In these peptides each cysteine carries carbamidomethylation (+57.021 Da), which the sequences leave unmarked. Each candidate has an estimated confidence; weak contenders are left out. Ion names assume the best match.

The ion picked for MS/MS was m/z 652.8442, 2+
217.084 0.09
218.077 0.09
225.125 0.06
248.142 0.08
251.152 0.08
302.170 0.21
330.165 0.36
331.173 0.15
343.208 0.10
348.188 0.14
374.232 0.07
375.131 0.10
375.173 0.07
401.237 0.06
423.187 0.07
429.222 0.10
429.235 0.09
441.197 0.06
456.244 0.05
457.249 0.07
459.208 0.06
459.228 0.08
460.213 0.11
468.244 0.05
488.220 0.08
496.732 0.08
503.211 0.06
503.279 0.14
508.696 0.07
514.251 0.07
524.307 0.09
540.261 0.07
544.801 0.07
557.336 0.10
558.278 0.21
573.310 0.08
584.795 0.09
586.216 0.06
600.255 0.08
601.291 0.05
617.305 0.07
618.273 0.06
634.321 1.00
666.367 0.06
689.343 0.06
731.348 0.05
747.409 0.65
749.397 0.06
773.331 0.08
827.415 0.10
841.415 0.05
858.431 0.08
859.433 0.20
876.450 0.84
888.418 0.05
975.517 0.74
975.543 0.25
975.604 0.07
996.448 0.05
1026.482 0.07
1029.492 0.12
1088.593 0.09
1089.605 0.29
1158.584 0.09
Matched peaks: 374.232 = y3 +NIK | 503.279 = y4 +E | 634.321 = y5 +M | 747.409 = y6 +I | 876.450 = y7 +E | 975.517 = y8 +V | 1088.593 = y9 +L | 544.801 = y9^2 | 217.084 = b2 +SE | 330.165 = b3 +L | 429.235 = b4 +V | 558.278 = b5 +E | 1158.584 = b10 | 617.305 = y5-NH3 | 858.431 = y7-H2O | 859.433 = y7-NH3 | 540.261 = b5-H2O | 302.170 = a3 | 401.237 = a4 | 375.131 = int. MEN | 488.220 = int. IMEN
Peptide call: SELVEIMENIK
Conf.: 99%
Runners-up: none
Mass error: +3.4 ppm; Bond coverage: 8 of 10; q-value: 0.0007; Observed mass: 1303.674 Da

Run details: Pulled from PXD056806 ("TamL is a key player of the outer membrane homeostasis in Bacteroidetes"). Sample species: Flavobacterium johnsoniae. Recorded for this sample: medium: CYE medium. Digestion was done with trypsin. Instrument | timsTOF Pro.